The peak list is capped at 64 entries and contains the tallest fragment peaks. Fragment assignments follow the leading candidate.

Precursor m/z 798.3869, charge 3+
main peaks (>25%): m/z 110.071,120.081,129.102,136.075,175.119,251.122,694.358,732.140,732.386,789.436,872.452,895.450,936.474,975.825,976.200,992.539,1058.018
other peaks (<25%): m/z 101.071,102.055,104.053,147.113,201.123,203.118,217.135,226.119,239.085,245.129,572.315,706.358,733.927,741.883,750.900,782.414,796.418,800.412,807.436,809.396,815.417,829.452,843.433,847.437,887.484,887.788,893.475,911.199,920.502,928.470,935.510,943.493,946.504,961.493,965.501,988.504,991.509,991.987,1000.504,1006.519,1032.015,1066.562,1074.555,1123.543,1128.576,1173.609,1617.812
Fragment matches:
y1: 175.12
y8: 829.45
y13(2+): 694.36
y14(2+): 750.90
y15(2+): 815.42
y16(2+): 872.45
y17(2+): 936.47
y18(2+): 1000.50
y19(2+): 1058.02
y20(2+): 1123.54
y18-H2O(2+): 991.51
y18-NH3(2+): 991.99
a2: 251.12
immonium Q: 101.07
immonium E: 102.06
immonium M: 104.05
immonium F: 120.08
Candidate sequences:
1. FMDQQNELGDRMVNAADLIGR: high
Modified residues: none
Calculated monoisotopic mass: 2392.1264 Da
Intensity explained: 29%
Protein: Uncharacterized protein (Amuc_1785, B2UMP7)
Residues: 53-73
Observed mass: 2392.139 Da

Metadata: Sample: Akkermansia muciniphila ATCC BAA-835. The sample: strain: MucT (ATCC BAA-835); material: cells; medium: basal medium; treatment: vehicle control; time: 21 h. Cleaved with trypsin. Acquired on Orbitrap Exploris 480 with HCD.